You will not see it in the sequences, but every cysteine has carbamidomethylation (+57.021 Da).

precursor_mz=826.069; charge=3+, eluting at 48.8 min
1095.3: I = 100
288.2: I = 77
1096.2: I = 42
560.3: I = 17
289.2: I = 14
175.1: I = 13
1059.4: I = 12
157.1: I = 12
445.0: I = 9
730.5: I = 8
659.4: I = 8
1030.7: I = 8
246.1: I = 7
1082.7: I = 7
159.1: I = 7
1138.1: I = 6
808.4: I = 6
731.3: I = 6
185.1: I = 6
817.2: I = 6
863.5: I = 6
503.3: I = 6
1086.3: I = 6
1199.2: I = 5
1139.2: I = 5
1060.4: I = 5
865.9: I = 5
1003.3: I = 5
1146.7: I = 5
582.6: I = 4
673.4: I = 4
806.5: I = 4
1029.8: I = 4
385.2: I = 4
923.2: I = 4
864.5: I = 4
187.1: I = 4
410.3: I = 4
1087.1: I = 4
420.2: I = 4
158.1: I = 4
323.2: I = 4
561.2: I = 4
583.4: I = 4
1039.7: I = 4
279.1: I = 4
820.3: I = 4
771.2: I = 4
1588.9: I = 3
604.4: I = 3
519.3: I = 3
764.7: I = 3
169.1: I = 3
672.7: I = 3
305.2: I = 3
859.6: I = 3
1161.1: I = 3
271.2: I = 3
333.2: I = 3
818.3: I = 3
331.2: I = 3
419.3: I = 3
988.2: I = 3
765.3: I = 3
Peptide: ALSETIDDISREEEEREADIR, 90%
Modifications: none
Calculated mass: 2475.1725 Da
Explained intensity: 45%
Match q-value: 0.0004
Protein match: Uncharacterized protein (Tb09.211.3000, Q38DK6)
Residues: 256-276
Order not shown by the fragments: A1-L2, S3-T5, I6-E14, R16-D19
Ion assignments: [(157.1, "a2 or y1-H2O"), (175.1, "y1"), (185.1, "b2"), (271.2, "y2-NH3"), (288.2, "y2"), (385.2, "y3-H2O"), (445.0, "y7++"), (730.5, "b13++ or b7"), (859.6, "b15++"), (988.2, "y16++"), (1095.3, "b19++"), (1588.9, "b14")]

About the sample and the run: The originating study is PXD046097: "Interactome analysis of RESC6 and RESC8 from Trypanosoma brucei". The sample comes from Trypanosoma brucei. Recorded for this sample: strain: procyclic form 29-13; material: mitochondrial extract; extract: streptavidin pulldown of biotinylated proteins; genotype: RESC8-TurboID, RESC14 RNAi. Digestion was done with trypsin. MS/MS on Orbitrap Fusion Lumos, fragmentation by HCD. The fragment scans are low resolution (about ±0.5 m/z).